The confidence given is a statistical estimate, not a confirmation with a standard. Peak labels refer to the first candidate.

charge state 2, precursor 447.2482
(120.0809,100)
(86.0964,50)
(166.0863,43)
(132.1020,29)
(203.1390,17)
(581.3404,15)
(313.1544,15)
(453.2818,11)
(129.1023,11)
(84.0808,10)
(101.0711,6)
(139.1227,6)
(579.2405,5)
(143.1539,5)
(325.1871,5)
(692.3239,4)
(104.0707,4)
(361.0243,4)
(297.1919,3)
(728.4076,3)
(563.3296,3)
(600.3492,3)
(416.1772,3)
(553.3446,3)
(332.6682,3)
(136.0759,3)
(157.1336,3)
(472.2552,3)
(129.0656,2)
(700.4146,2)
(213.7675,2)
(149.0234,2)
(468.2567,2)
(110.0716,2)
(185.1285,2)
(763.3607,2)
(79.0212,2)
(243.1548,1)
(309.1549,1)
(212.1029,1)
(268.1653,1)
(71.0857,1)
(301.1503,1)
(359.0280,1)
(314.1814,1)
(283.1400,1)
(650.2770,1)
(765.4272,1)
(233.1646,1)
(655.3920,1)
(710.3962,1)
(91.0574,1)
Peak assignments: 166.09 y1 +F, 313.15 y2 +F, 765.43 y7, 129.07 b2 +GA, 314.18 b4 +KG, 468.26 b6 +PG, 581.34 b7 +L, 728.41 b8 +F, 563.33 b7-18, 710.40 b8-18, 101.07 a2, 553.34 a7, 700.41 a8, 212.10 GPG internal, 268.17 PGL internal, 325.19 GPGL internal, 84.08 K-17 immonium, 86.10 L/I immonium, 120.08 F immonium
ID: GAKGPGLFF
Chance of being right: 99%
Error: +1.3 ppm | Intensity explained: 66% | Cleavages seen: 5 of 8 | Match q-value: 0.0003 | Species: Homo sapiens | Observed mass: 892.482 Da | Order not fixed by the main ion series: G1-A2, K3-G4, P5-G6

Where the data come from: Species in the dataset: Homo sapiens and Human immunodeficiency virus 1. Recorded for this sample: strain: CD4.221-C*12:02; material: B lymphoblastoid cells; treatment: HIV-1 NL4-3 PolV472A infection; genotype: virus Pol V472A mutant; time: 3 days post infection; extract: HLA class I peptides (W6/32 immunoprecipitation); fraction: even fraction pool. Keep in mind that nobody digested this sample with a protease before measuring it. The peptides were measured on Q Exactive HF.